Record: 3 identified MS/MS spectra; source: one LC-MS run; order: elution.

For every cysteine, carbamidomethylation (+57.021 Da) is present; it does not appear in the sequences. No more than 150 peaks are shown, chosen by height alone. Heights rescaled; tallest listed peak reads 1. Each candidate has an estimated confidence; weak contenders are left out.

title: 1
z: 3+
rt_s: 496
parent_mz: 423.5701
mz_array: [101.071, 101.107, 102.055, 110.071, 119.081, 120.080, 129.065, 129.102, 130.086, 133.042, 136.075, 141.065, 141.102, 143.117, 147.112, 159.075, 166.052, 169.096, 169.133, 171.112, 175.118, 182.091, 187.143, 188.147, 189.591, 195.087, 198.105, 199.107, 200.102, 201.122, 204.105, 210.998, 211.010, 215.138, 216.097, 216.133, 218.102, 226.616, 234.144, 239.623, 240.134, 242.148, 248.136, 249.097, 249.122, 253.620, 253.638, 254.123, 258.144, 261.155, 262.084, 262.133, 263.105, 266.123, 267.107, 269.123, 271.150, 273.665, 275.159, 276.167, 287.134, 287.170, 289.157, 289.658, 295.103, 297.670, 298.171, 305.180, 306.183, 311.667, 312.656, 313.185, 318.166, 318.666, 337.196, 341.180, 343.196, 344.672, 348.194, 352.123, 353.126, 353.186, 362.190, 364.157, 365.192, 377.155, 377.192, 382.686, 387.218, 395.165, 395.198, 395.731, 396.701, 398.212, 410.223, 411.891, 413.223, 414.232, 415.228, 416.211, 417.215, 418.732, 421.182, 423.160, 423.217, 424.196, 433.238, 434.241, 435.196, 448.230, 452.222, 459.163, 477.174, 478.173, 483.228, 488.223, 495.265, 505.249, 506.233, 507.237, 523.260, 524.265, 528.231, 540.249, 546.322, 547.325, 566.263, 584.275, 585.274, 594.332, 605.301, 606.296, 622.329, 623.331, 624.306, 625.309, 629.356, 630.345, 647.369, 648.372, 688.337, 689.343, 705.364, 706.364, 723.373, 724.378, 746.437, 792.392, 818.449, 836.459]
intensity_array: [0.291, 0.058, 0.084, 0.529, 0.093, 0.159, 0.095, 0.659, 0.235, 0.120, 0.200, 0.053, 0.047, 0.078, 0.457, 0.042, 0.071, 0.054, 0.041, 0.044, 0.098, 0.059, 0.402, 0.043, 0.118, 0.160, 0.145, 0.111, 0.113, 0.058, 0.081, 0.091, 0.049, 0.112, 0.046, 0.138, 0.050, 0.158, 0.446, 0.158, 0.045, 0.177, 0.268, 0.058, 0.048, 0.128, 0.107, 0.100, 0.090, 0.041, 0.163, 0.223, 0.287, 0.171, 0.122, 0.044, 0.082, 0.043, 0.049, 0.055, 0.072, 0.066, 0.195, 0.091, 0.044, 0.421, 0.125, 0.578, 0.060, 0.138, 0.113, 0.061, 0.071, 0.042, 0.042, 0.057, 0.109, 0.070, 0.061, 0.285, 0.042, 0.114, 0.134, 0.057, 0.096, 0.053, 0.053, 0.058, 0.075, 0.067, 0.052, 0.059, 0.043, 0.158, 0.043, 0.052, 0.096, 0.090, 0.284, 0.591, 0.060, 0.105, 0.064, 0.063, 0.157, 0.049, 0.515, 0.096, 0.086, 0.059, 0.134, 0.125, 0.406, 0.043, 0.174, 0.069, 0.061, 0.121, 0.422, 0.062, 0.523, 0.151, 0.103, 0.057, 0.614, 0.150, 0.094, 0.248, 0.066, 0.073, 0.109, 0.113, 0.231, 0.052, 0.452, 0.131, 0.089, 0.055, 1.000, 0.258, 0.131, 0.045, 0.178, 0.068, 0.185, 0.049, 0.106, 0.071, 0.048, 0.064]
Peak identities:
101.071	Imm-Q
101.107	a1
102.055	Imm-E
110.071	Imm-H
129.065	int(GA)
129.102	y1-18
130.086	y1-17
141.065	int(AS-18)
143.117	int(AV-28)
147.112	y1
159.075	int(AS)
171.112	int(AV)
187.143	int(TL-28)
188.147	int(TL-28) M+1
189.591	b3-17^2
195.087	int(HG)
198.105	b3^2
200.102	int(QA)
201.122	int(VT)
215.138	int(TL)
216.133	y2-18
218.102	b4-17^2
226.616	b4^2
234.144	y2
240.134	b2-18
242.148	int(LQ)
249.097	int(EH-18)
253.620	b5-17^2
258.144	b2
262.133	b5^2
266.123	int(HGA)
267.107	int(EH)
269.123	int(QAS-18)
273.665	y5^2
287.134	int(QAS)
287.170	y3-18
305.180	y3
306.183	y3 M+1
311.667	b6^2
313.185	int(LQA)
343.196	int(TLQ)
353.186	b7-18^2
362.190	b7^2
365.192	int(HGAV)
377.192	b3-18
395.165	int(EHGA)
395.198	b3
410.223	b8-17^2
414.232	int(TLQA)
415.228	y4-18
416.211	y4-17
417.215	y4-17 M+1
418.732	b8^2
433.238	y4
434.241	y4 M+1
435.196	b4-17
452.222	b4
495.265	a5
505.249	b5-18
506.233	b5-17
507.237	b5-17 M+1
523.260	b5
524.265	b5 M+1
546.322	y5
547.325	y5 M+1
594.332	a6
605.301	b6-17
622.329	b6
623.331	b6 M+1
629.356	y6-18
630.345	y6-17
647.369	y6
648.372	y6 M+1
705.364	b7-18
706.364	b7-18 M+1
723.373	b7
724.378	b7 M+1
746.437	y7
818.449	b8-18
836.459	b8
Possible peptides:
* KEHGAVTLQASK	99%
Formula: C54H93N17O18
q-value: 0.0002
Probable co-eluting peptide: TCTNPAPEHGGK (3+), giving y3 261.155, b2 262.084, y4 398.212, b4 477.174, y6 624.306, y8 792.392

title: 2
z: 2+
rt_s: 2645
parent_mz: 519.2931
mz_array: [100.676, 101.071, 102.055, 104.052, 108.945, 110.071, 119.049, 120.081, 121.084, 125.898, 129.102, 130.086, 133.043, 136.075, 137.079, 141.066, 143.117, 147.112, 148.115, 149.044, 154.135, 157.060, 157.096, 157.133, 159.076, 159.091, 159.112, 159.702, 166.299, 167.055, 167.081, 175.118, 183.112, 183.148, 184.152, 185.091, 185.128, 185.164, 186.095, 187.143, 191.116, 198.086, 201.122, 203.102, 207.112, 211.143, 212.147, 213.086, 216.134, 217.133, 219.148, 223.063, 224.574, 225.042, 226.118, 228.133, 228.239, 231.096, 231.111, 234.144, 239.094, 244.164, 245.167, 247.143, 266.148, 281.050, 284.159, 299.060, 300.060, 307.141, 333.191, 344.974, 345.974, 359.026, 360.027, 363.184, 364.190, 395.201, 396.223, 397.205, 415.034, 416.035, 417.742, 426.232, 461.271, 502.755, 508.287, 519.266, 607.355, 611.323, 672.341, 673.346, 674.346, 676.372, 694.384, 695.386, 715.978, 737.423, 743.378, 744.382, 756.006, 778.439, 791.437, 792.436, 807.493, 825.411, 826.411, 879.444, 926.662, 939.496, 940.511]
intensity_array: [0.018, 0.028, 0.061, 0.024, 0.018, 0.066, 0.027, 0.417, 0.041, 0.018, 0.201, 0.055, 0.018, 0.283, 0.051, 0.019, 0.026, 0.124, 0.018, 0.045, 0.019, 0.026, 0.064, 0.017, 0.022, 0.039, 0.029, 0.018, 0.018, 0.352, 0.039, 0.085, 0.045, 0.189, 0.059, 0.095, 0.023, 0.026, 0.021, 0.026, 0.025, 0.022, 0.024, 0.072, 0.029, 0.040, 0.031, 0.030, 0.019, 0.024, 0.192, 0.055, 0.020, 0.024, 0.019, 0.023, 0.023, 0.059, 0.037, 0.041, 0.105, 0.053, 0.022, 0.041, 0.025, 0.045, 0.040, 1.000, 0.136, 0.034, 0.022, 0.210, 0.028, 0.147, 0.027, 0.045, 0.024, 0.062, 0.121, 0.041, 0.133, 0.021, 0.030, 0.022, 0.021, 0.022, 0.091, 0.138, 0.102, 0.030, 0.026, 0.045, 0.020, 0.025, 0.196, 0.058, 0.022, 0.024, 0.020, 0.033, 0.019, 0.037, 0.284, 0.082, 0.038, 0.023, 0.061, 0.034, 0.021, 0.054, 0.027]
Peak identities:
120.081	Imm-F
121.084	Imm-F M+1
136.075	Imm-Y
137.079	Imm-Y M+1
175.118	y1
219.148	a2
247.143	b2
266.148	int(VPS-18)
284.159	int(VPS)
395.201	y3
396.223	y7^2
508.287	y4
607.355	y5
676.372	y6-18
694.384	y6
695.386	y6 M+1
791.437	y7
792.436	y7 M+1
Possible peptides:
* FVPSVIGYR	99%
Formula: C50H76N12O12
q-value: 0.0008

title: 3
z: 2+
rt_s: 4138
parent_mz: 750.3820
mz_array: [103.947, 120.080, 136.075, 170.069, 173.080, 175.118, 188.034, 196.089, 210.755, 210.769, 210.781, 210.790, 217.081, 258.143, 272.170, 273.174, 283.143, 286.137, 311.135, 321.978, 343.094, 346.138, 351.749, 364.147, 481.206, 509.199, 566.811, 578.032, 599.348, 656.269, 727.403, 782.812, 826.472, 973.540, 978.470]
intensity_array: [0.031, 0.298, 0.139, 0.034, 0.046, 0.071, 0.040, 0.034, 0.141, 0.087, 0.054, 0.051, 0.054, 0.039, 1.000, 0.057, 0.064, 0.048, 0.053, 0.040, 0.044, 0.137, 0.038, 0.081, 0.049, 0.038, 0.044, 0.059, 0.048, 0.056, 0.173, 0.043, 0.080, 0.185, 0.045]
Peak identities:
120.080	Imm-F
136.075	Imm-Y
175.118	y1
217.081	b2
272.170	y2
273.174	y2 M+1
283.143	int(FY-28)
311.135	int(FY)
346.138	b3-18
364.147	b3
509.199	b4-18
599.348	y5
656.269	b5-18
727.403	y6
826.472	y7
973.540	y8
Possible peptides:
* ESFYFVQIVDPR	99%
Formula: C71H102N16O20
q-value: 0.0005

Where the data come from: Taxonomy: Actinia fragacea. Digestion: trypsin. Acquired on Q Exactive HF.